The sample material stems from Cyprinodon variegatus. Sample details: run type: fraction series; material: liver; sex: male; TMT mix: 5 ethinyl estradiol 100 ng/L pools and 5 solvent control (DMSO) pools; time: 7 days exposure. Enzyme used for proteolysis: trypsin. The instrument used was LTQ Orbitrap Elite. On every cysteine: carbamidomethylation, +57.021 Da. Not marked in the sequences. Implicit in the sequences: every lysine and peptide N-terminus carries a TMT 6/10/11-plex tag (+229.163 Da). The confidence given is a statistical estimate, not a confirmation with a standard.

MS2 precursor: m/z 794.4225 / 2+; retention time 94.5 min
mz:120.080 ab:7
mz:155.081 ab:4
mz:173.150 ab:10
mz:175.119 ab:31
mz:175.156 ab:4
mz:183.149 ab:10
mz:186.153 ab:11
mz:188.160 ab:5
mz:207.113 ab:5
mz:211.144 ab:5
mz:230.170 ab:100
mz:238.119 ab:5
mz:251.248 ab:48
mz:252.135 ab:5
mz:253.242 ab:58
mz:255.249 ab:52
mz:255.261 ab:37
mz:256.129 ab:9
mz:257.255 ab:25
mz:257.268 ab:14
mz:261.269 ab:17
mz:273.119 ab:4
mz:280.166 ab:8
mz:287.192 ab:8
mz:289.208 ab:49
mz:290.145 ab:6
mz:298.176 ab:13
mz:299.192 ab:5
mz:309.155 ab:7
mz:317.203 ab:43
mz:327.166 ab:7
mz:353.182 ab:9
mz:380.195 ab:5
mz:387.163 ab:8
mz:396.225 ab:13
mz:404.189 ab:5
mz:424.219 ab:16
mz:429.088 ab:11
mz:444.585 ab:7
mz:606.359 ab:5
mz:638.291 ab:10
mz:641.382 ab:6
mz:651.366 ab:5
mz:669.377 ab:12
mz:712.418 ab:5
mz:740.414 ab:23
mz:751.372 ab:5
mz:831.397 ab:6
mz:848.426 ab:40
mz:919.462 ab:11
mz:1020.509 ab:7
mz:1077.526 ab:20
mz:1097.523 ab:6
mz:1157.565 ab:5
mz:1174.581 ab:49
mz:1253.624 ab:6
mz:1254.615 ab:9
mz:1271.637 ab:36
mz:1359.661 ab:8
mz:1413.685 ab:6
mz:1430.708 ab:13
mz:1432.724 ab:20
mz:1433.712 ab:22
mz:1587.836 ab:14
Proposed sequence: SPPGTAPISFNDR
ID confidence: 0.99
Could also be: none close
Mods: only the fixed ones; Theoretical neutral mass: 1586.8256 Da; Precursor error: +3.1 ppm; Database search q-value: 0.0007; Taxon: Cyprinodon variegatus
Interpreted peaks: 230.170 = tag ion, 289.208 = a1, 1174.581 = y11, 317.203 = b1, 848.426 = y7, 1271.637 = y12, 175.119 = y1, 740.414 = b6, 1077.526 = y10, 424.219 = internal PPGTA, 1587.836 = p, 298.176 = internal PIS, 669.377 = b5, 919.462 = y8, 638.291 = y5, 256.129 = internal PGT, 1254.615 = y12-NH3, 353.182 = internal PPGT, 280.166 = internal PIS-H2O, 387.163 = y3-NH3, 120.080 = imm(F), 1020.509 = y9, 327.166 = internal PGTA, 641.382 = a5, 831.397 = y7-NH3, 290.145 = y2, 1253.624 = y12-H2O, 751.372 = y6, 238.119 = internal PGT-H2O, 1157.565 = y11-NH3, 712.418 = a6, 252.135 = internal PPG, 404.189 = y3, 651.366 = b5-H2O, 273.119 = y2-NH3